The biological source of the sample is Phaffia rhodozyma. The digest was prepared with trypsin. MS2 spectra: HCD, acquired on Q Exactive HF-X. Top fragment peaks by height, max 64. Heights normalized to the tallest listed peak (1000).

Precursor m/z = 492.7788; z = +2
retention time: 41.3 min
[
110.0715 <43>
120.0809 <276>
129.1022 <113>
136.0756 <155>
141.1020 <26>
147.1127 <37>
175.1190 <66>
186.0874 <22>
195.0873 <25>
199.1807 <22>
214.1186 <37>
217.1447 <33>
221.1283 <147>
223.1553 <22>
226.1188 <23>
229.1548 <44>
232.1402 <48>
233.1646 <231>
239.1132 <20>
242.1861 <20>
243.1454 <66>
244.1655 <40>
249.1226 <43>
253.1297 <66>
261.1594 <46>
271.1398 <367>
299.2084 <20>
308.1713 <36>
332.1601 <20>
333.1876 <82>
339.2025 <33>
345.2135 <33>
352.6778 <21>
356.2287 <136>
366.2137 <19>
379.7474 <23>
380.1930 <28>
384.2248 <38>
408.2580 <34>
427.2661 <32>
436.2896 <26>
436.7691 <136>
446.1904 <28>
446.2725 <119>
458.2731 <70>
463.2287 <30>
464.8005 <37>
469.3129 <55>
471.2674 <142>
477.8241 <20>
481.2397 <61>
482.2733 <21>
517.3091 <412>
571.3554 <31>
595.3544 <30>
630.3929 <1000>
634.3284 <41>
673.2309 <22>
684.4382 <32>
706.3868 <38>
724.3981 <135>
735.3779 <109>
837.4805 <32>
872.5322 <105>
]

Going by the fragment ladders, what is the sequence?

The precursor is at m/z 492.7788, its charge is 2+, and its neutral mass is 983.543 Da.

y series, read from the C-terminus, starting from water plus a proton (19.018):
y1 147.1127: +128.0949 = K
y2 244.1655: +97.0528 = P
y3 345.2135: +101.0480 = T
y4 482.2733: +137.0598 = H
y5 595.3544: +113.0811 = L/I
y6 724.3981: +129.0437 = E
y7 837.4805: +113.0824 = L/I
Last y ion to MH+: 147.07 = F

Sequence matched: FIEIHTPK (theoretical mass 983.544 Da). Caveat: nothing in these steps tells L from I.

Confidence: 99%
Marked peaks:
imm. H: 110.0715
imm. F: 120.0809
y1-18: 129.1022
y1: 147.1127
a2: 233.1646
y2: 244.1655
b2: 261.1594
y3: 345.2135
y4: 482.2733
y5: 595.3544
y6-18: 706.3868
y6: 724.3981
y7: 837.4805